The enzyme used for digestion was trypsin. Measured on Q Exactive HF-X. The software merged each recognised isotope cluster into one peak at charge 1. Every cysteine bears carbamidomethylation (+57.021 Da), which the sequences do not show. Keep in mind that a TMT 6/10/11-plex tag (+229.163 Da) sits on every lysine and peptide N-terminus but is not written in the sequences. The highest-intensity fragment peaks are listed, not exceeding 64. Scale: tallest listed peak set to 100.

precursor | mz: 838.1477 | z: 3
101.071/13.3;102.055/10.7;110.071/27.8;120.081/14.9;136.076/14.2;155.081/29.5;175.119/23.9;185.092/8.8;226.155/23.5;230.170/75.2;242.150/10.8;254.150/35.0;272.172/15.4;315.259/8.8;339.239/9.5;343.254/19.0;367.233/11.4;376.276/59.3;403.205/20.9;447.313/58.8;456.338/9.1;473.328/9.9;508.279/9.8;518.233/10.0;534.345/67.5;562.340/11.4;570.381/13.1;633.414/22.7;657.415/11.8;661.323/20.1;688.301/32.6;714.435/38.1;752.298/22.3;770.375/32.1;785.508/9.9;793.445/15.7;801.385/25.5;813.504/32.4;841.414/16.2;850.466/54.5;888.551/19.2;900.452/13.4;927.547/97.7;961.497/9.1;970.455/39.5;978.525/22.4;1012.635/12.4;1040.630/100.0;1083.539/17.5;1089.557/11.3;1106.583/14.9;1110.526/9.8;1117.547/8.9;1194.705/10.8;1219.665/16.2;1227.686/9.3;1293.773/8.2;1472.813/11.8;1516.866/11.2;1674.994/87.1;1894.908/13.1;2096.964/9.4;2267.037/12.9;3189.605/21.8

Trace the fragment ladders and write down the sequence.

From precursor m/z 838.1477 and charge 3+, the neutral mass comes to 2511.421 Da.

y series | from C-terminus | start H2O + H+ (19.018):
y1 376.276: +357.258 = K(+229.16)
y2 447.313: +71.037 = A
y3 534.345: +87.032 = S
y4 633.414: +99.069 = V
y5 793.445: +160.031 = C(+57.02)
y6 850.466: +57.021 = G
y7 978.525: +128.059 = Q
y8 1106.583: +128.058 = Q
y9 1219.665: +113.082 = L/I
y ion 1472.813: +253.148 = a gap that fits P + R (order open)
Difference between MH+ and the last y ion: 1039.62 = an unassigned stretch

b series (read from the N-terminus; start 1.007, a proton):
b1 343.254: +342.247 = L/I with the terminal +229.16
b3 570.381: +227.127 = a gap that fits A + R, or L/I + N, or Q + V (order open)
b4 657.415: +87.034 = S
b5 714.435: +57.020 = G
b6 813.504: +99.069 = V
b7 927.547: +114.043 = N
b8 1040.630: +113.083 = L/I
b10 1194.705: +154.075 = a gap that fits G + P (order open)
b11 1293.773: +99.068 = V

What the steps support is L<227.127>SGVNL<154.075>VLQQGCVSAK; they leave the rest open. L stands for leucine or isoleucine, which have the same mass.

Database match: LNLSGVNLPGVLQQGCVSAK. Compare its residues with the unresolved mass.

NL weighs 227.127, for the gap of 227.127.
PG weighs 154.074, for the gap of 154.075.
Peptide mass: 2511.425 Da (calculated).

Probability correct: 0.98
Ions assigned: immonium Q = 101.071, int PG = 155.081, cleaved tag = 230.170, int LQ = 242.150, int PGV = 254.150, a1 = 315.259, b1 = 343.254, int LPGV = 367.233, y1 = 376.276, y2 = 447.313, y3 = 534.345, b3 = 570.381, y4 = 633.414, b4 = 657.415, b5 = 714.435, a6 = 785.508, y5 = 793.445, b6 = 813.504, y6 = 850.466, b7 = 927.547, y7-NH3 = 961.497, y7 = 978.525, a8 = 1012.635, b8 = 1040.630, y8-NH3 = 1089.557, y8 = 1106.583, b10 = 1194.705, y9 = 1219.665, b11 = 1293.773, y12 = 1472.813